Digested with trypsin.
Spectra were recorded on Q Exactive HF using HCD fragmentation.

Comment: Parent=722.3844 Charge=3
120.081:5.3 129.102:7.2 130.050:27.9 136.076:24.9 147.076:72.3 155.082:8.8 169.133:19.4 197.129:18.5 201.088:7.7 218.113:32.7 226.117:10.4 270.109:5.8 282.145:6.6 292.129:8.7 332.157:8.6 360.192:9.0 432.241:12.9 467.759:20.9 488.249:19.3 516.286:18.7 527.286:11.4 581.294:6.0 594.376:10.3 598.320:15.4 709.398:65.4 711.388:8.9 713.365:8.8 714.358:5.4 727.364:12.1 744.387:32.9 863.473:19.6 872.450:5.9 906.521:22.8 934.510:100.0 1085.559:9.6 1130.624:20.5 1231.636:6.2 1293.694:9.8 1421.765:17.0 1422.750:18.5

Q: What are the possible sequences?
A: GRPALVDPGAPVYQPTTLNAQ [99%]

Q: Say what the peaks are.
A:
b10	934.51
y1	147.08
b7	709.40
y7	744.39
y2	218.11
y1-NH3	130.05
Imm-Y	136.08
a10	906.52
b10(2+)	467.76
b12	1130.62
b9	863.47
internal PV-CO	169.13
internal PVYQ	488.25
b11(2+)	516.29
internal PV	197.13
b14	1421.77
internal PTTLNA	598.32
b9(2+)	432.24
y7-NH3	727.36
internal PTTLN	527.29
internal QP	226.12
b6	594.38
b13	1293.69
internal PVY	360.19
b14(2+)	711.39
internal PG	155.08
internal YQ	292.13
y3	332.16
y2-NH3	201.09
y11	1231.64
y8	872.45
internal DPG	270.11

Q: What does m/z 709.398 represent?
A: The ion observed at m/z 709.398 is b7. It represents the first 7 residues (GRPALVD), charge 1+.

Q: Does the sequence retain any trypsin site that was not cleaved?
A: Zero.